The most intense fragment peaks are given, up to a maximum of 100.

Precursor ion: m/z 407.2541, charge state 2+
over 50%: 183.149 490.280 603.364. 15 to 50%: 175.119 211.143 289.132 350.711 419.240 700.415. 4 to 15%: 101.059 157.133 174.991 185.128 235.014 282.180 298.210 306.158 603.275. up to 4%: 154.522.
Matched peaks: [(175.119, "y1"), (306.158, "y2"), (419.240, "y3"), (490.280, "y4"), (603.364, "y5"), (700.415, "y6"), (350.711, "y6^2+"), (211.143, "b2"), (289.132, "y2-17"), (183.149, "a2"), (157.133, "internal LA-28"), (185.128, "internal LA"), (282.180, "internal PLA"), (298.210, "internal LAI")]
Proposed sequence: LPLAIMR
Confidence: 99%
Also possible: none
Chemical formula: C37H68N10O8S
Calculated monoisotopic mass: 812.4942 Da
Explained intensity: 94%
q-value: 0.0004
Precursor neutral mass: 812.494 Da
Residues whose order the peaks leave open: none

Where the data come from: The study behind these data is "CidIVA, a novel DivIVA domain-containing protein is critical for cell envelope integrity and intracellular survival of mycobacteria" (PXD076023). The sample: organism: Mycobacterium smegmatis; material: cell lysate immunoprecipitate; treatment: anti-FLAG pull-down; time: 12 h growth. Peptides were generated by digestion with trypsin. Acquisition details: instrument orbitrap, fragmentation HCD.